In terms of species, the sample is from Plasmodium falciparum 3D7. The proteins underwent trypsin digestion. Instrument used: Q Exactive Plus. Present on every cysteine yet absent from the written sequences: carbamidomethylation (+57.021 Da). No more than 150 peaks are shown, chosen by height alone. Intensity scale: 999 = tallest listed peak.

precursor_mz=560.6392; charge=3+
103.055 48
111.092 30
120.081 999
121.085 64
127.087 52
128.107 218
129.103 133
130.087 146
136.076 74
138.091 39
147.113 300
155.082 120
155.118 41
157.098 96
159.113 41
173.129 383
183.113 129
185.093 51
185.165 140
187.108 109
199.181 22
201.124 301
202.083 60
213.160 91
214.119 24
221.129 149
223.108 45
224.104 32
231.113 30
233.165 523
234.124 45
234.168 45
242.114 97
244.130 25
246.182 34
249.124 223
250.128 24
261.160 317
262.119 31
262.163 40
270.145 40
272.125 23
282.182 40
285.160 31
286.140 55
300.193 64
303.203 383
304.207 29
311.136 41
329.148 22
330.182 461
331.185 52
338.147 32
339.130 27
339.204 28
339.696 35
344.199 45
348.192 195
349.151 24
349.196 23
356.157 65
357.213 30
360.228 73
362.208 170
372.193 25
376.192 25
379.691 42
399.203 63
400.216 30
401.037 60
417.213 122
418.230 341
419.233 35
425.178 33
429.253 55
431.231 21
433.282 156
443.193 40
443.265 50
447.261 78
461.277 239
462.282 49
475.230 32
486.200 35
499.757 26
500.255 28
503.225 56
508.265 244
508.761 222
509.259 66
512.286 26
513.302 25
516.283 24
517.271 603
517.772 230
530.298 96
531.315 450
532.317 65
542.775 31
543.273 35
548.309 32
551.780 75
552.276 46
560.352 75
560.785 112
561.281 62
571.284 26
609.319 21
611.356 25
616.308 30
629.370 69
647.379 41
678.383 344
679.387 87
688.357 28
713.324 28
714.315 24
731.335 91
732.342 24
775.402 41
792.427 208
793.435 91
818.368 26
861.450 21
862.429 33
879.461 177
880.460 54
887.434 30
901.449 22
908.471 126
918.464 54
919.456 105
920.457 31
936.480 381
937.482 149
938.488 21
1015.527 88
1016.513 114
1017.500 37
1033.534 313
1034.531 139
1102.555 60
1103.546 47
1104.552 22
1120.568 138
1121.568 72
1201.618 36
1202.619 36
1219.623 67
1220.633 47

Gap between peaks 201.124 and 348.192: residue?
They sit 147.068 apart, and that matches phenylalanine (F) (residue mass 147.068).

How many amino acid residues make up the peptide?
Peptide length = 16 residues.

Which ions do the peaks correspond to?
120.081 immonium F, 121.085 immonium F+i, 127.087 int. PG-CO, 129.103 y1-H2O, 130.087 y1-NH3, 147.113 y1, 155.082 int. PG, 157.098 int. GV, 159.113 int. VS-CO, 173.129 a2, 183.113 b2-H2O, 185.093 int. SP, 185.165 int. IV-CO, 187.108 int. VS, 201.124 b2, 202.083 int. SN, 213.160 int. IV, 221.129 int. TF-CO, 224.104 int. SPG-H2O, 231.113 int. TF-H2O, 233.165 int. FI-CO, 234.124 int. NF-CO, 234.168 int. FI-CO+i, 242.114 int. SPG, 246.182 y2, 249.124 int. TF, 250.128 int. TF+i, 261.160 int. FI, 262.119 int. NF, 262.163 int. FI+i, 272.125 int. DGV, 282.182 int. IVS-H2O, 286.140 int. IDG, 300.193 int. IVS, 303.203 y3, 304.207 y3+i, 329.148 int. SPGS, 330.182 b3-H2O, 331.185 b3-H2O+i, 339.696 y6^2, 344.199 int. TFI-H2O, 348.192 b3, 349.151 int. SNF, 349.196 b3+i, 356.157 int. PGSN, 360.228 int. FIV, 362.208 int. TFI, 400.216 y4-H2O, 418.230 y4, 419.233 y4+i, 431.231 y8-H2O^2, 433.282 a4, 443.265 b4-H2O, 447.261 int. FIVS, 461.277 b4, 462.282 b4+i, 503.225 int. PGSNF, 508.265 y10-H2O^2, 513.302 y5-H2O, 517.271 y10^2, 517.772 y10^2+i, 531.315 y5, 532.317 y5+i, 551.780 y11-H2O^2, 552.276 y11-H2O^2+i, 616.308 int. PGSNFI, 629.370 b6-H2O, 647.379 b6, 678.383 y6, 679.387 y6+i, 775.402 y7-NH3, 792.427 y7, 793.435 y7+i, 861.450 y8-H2O, 862.429 y8-NH3, 879.461 y8, 880.460 y8+i, 918.464 y9-H2O, 919.456 y9-NH3, 920.457 y9-NH3+i, 936.480 y9, 937.482 y9+i, 938.488 y9+2i, 1015.527 y10-H2O, 1016.513 y10-NH3, 1033.534 y10, 1034.531 y10+i, 1102.555 y11-H2O, 1120.568 y11, 1121.568 y11+i, 1201.618 y12-H2O, 1202.619 y12-H2O+i

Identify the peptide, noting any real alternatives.
* VTFIVSPGSNFIDGVK 99%

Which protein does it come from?
Glideosome-associated protein 50 (GAP50, Q8I2X3), residues 58 to 73.

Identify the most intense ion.
mz=120.081; ion=immonium F; description=the immonium ion of phenylalanine

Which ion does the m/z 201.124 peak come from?
m/z 201.124 is assigned as b2, that is, the first 2 residues (VT), charge 1+.